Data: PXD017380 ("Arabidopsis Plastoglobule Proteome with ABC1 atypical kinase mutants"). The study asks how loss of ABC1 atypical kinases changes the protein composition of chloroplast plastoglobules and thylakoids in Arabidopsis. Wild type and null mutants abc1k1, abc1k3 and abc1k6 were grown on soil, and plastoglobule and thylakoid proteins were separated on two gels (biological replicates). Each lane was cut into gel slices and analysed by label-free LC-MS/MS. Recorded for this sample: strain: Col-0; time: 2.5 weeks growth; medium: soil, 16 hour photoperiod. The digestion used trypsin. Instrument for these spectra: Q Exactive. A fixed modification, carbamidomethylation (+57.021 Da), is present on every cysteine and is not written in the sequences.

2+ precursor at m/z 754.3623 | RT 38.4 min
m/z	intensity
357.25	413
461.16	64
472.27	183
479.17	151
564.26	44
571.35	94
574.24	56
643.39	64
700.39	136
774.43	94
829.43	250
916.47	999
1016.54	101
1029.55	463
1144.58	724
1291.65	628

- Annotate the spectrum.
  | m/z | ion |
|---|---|
| 357.25 | y3 |
| 472.27 | y4 |
| 571.35 | y5 |
| 700.39 | y6 |
| 829.43 | y7 |
| 916.47 | y8 |
| 1029.55 | y9 |
| 1144.58 | y10 |
| 1291.65 | y11 |
| 479.17 | b4 |
| 461.16 | b4-H2O |
| 574.24 | b5-H2O |

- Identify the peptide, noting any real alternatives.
  SEFDLSEEVDPIK (99%)

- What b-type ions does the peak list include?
  b4.